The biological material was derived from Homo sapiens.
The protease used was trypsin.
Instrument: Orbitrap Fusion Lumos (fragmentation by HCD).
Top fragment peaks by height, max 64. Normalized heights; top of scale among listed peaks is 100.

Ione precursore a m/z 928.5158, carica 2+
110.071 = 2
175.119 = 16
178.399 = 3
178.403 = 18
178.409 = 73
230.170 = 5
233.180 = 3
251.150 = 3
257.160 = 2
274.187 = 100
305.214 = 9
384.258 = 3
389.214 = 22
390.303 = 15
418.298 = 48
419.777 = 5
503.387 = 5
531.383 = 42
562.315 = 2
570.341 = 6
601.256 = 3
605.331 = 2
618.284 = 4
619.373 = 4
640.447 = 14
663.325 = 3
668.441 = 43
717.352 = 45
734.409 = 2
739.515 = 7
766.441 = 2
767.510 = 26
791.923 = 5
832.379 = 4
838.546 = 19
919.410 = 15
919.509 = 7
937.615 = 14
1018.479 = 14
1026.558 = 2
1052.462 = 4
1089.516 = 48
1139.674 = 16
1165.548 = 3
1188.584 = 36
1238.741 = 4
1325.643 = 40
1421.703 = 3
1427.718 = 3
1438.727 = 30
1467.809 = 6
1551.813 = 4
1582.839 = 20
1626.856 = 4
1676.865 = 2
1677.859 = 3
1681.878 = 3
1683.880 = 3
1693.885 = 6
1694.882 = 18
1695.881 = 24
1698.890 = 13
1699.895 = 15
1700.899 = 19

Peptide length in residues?
Peptide length = 14 residues.

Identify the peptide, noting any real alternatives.
#1 [TMTpro]-LLHVAVSDVNDDVR	very strong, 99%

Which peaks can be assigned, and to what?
[(110.07, "H immonium"), (175.12, "y1"), (251.15, "internal-LH"), (257.16, "y2-17"), (274.19, "y2"), (305.21, "cleaved tag"), (389.21, "y3"), (390.30, "a1"), (418.30, "b1"), (503.39, "a2"), (531.38, "b2"), (570.34, "b8^2"), (601.26, "y5-17"), (618.28, "y5"), (640.45, "a3"), (663.33, "y12^2"), (668.44, "b3"), (717.35, "y6"), (734.41, "b11^2"), (739.52, "a4"), (767.51, "b4"), (791.92, "b12^2"), (832.38, "y7"), (838.55, "b5"), (919.41, "y8"), (919.51, "precursor-18^2"), (937.62, "b6"), (1018.48, "y9"), (1089.52, "y10"), (1139.67, "b8"), (1188.58, "y11"), (1238.74, "b9"), (1325.64, "y12"), (1421.70, "y13-17"), (1438.73, "y13"), (1467.81, "b11"), (1582.84, "b12")]

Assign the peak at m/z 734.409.
m/z 734.409 represents b11^2, namely the first 11 residues (LLHVAVSDVND), charge 2+.

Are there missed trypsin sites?
No missed cleavages.

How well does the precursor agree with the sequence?
From the calculated m/z, 928.5135, an error of +2.5 ppm follows.